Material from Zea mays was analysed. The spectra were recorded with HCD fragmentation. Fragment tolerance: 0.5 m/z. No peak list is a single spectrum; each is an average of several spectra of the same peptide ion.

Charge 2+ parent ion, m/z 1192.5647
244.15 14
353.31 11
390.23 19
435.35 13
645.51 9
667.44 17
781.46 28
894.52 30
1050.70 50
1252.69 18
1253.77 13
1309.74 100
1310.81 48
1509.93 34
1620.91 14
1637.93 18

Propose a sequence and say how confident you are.
- TC[+57.0215]QELDQSIGSDGVLNMTIFR (secure)

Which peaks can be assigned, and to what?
{"244.15": "b(2)-H2O", "390.23": "b(3)", "435.35": "y(3)", "667.44": "y(5)", "781.46": "y(6)", "894.52": "y(7)", "1050.70": "y(9)", "1252.69": "y(11)", "1253.77": "y(11) iso1", "1309.74": "y(12)", "1310.81": "y(12) iso1", "1509.93": "y(14)", "1620.91": "y(15)-NH3", "1637.93": "y(15)"}

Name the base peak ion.
That peak, m/z 1309.74, is y(12): the last 12 residues (GSDGVLNMTIFR), charge 1+.

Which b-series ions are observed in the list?
b3.

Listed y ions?
y3, y5, y6, y7, y9, y11, y12, y14 and y15.

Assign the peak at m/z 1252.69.
m/z 1252.69 corresponds to y(11), i.e. the last 11 residues (SDGVLNMTIFR), charge 1+.